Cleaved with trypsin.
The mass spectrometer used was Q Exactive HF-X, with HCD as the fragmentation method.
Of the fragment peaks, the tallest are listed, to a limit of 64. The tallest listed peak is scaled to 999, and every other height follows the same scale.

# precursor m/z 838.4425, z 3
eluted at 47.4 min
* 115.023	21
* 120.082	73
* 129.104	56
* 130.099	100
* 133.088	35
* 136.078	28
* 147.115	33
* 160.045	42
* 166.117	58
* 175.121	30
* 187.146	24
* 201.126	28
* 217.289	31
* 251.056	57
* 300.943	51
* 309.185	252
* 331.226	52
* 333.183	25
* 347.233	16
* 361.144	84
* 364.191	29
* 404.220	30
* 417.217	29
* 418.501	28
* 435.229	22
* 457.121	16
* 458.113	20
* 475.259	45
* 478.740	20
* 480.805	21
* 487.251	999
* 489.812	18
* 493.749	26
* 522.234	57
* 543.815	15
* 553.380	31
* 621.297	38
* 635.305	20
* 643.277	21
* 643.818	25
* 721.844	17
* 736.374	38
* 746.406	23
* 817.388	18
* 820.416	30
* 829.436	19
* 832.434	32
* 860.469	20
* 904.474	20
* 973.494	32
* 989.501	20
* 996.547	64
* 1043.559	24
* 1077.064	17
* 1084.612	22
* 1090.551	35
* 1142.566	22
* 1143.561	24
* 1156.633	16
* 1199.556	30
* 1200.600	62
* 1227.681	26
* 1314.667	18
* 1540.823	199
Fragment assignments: 487.251 = y9++, 1540.823 = b14, 996.547 = y19++, 166.117 = y2++, 522.234 = b4, 331.226 = y2, 736.374 = b6, 973.494 = y9, 832.434 = prec-H2O+++, 175.121 = y1, 417.217 = b7++, 136.078 = imm Y, 1227.681 = b11, 643.818 = y12++, 1043.559 = b9, 478.740 = y9-NH3++, 635.305 = y12-NH3++
Peptide call: RSYDTLPPLLAPTDPGSATNDRR
Reliability: probable
Molecular formula: C107H173N33O37 | Calculated monoisotopic mass: 2512.2670 Da | Source protein: 2,3-bisphosphoglycerate-dependent phosphoglycerate mutase (gpmA, A0A2R8A334) | Taxon: Carnobacterium divergens